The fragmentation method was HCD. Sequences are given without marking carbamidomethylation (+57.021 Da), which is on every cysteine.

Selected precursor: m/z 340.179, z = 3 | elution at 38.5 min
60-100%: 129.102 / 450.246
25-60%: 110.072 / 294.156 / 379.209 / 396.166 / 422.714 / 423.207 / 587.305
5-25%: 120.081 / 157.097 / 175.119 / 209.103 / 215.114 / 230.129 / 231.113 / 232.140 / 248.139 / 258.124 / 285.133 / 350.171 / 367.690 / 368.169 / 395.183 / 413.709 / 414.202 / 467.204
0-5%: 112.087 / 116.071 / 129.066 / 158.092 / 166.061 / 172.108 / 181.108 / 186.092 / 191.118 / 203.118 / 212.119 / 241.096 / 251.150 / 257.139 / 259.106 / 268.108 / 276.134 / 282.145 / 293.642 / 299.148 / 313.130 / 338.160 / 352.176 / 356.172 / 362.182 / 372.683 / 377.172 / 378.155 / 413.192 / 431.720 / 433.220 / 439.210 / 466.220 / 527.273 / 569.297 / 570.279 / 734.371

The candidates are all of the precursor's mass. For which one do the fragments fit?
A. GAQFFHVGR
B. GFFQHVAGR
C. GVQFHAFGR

Select C (GVQFHAFGR). Matched b and y ion counts: 4 for A, 3 for B and 10 for C.

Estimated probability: 99%
Matched peaks: 175.119 [y(1)]; 232.140 [y(2)]; 379.209 [y(3)]; 450.246 [y(4)]; 587.305 [y(5)]; 294.156 [y(5)^2]; 734.371 [y(6)]; 367.690 [y(6)^2]; 431.720 [y(7)^2]; 157.097 [b(2)]; 158.092 [y(1)-NH3]; 215.114 [y(2)-NH3]; 362.182 [y(3)-NH3]; 433.220 [y(4)-NH3]; 570.279 [y(5)-NH3]; 423.207 [y(7)-NH3^2]; 129.102 [a(2)]; 181.108 [int(HA-CO)]; 209.103 [int(HA)]; 248.139 [int(QF-CO)]; 257.139 [int(FH-CO)]; 276.134 [int(QF)]; 285.133 [int(FH)]; 356.172 [int(FHA)]; 413.192 [int(QFH)]; 110.072 [immonium H]; 112.087 [immonium R-NH3]; 120.081 [immonium F]